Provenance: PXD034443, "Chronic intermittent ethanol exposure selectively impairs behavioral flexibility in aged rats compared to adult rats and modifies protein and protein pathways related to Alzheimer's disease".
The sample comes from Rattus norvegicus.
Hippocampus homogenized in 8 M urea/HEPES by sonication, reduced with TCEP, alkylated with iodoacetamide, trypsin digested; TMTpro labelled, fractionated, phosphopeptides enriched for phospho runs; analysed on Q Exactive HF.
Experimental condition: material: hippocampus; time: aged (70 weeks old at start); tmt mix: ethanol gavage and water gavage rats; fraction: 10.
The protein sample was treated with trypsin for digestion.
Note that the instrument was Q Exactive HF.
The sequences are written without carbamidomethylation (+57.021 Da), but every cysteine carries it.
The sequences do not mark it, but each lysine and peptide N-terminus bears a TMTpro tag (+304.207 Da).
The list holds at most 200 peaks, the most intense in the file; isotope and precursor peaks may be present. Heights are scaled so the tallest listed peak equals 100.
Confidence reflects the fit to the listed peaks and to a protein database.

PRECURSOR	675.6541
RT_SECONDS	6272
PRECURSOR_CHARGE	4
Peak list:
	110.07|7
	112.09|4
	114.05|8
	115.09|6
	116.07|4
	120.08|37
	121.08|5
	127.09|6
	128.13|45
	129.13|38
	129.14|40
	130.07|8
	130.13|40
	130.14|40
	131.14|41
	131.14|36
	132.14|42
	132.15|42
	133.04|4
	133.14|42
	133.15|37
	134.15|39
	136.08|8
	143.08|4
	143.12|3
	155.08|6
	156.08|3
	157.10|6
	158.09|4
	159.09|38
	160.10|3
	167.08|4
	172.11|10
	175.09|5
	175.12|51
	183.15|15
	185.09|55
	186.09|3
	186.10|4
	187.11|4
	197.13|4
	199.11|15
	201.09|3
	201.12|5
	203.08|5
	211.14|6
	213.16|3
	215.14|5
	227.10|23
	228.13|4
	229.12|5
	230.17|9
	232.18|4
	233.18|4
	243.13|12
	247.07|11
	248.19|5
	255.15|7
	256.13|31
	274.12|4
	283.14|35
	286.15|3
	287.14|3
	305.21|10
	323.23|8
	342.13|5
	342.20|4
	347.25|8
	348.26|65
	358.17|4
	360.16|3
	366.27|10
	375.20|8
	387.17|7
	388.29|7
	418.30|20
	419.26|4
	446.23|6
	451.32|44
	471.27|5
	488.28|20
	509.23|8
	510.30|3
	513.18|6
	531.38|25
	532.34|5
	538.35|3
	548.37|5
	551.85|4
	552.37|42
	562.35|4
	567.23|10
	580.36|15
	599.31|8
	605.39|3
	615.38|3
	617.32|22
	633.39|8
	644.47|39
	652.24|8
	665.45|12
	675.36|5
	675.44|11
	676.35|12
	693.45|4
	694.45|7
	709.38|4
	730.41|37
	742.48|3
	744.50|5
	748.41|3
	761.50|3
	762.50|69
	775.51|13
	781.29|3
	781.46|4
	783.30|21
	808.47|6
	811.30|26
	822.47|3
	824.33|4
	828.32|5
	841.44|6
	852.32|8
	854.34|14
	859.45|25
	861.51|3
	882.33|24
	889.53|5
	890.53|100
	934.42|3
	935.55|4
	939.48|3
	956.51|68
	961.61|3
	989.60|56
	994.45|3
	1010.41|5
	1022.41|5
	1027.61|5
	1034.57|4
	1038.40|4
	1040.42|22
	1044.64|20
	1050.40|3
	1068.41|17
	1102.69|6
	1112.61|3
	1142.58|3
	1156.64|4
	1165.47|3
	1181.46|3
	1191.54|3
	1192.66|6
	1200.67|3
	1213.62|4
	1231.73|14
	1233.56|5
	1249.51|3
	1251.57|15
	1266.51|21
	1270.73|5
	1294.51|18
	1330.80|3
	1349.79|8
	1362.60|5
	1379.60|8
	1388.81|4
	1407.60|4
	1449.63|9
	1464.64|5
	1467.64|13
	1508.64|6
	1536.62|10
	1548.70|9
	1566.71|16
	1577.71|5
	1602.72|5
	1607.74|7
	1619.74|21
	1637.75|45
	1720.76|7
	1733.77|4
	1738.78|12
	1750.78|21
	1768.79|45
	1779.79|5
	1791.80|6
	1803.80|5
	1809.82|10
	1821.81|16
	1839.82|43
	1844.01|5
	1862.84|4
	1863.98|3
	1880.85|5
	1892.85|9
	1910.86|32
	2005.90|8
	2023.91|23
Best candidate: ILIMDVIEVVPEPGQPLTK
Probability: 99%
Modified residues: only the fixed ones | Chemical formula: C112[13C]14H213N23[15N]4O34S | Backbone bonds with an ion: 15 of 18 | From protein: Cleavage and polyadenylation specific factor 1 (Cpsf1, A0A0G2JYV2) | Protein positions: 1135-1153
Identified fragments:
ion	m/z
y(1)+	451.32
y(2)+	552.37
y(3)+	665.45
y(4)+	762.50
y(7)+	1044.64
y(9)+	1270.73
b(1)+	418.30
b(2)+	531.38
b(3)+	644.47
b(4)+	775.51
b(5)+	890.53
b(6)+	989.60
b(7)+	1102.69
b(8)+	1231.73
b(9)+	1330.80
y(4)-H2O+	744.50
y(7)-NH3+	1027.61
a(6)+	961.61
int PGQ	283.14
int VIE	342.20
int IMD	360.16
int PEPGQ	509.23
tag ion	305.21
reporter	128.13
reporter	129.13
reporter	129.14
reporter	130.13
reporter	130.14
reporter	131.14
reporter	131.14
reporter	132.14
reporter	132.15
reporter	133.14
reporter	133.15
reporter	134.15